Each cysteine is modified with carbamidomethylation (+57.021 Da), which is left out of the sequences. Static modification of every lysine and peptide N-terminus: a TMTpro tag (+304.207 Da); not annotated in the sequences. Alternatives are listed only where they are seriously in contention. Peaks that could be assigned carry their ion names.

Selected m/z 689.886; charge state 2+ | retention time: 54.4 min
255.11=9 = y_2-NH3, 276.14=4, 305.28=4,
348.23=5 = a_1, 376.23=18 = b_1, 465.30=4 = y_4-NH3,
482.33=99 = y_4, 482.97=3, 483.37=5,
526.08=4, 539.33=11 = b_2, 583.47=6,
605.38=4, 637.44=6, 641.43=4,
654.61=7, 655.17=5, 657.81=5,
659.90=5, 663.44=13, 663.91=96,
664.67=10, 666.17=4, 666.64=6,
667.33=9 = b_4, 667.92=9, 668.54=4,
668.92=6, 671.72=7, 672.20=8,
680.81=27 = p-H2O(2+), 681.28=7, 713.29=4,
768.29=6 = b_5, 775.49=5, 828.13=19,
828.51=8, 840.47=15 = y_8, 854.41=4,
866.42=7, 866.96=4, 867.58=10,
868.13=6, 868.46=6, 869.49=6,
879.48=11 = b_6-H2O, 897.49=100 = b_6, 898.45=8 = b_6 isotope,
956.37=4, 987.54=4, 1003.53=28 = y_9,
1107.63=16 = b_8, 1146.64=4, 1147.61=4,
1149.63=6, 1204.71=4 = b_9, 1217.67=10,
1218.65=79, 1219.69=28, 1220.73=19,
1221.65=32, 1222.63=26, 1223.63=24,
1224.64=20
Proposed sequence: AYGATEPLPR, very high, 99%
Formula: C56[13C]7H100N14[15N]2O18
Monoisotopic mass: 1377.7577 Da
Matched intensity: 39%
Backbone bonds with an ion: 7 of 9
Organism: Streptomyces formicae
Peptide ends: one end was not made by the enzyme
Residues whose order the peaks leave open: G3-A4, P7-L8

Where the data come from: The sample was prepared from Streptomyces formicae. Cleaved with trypsin. Setup: Orbitrap Eclipse, CID. Fragment tolerance: 0.5 m/z.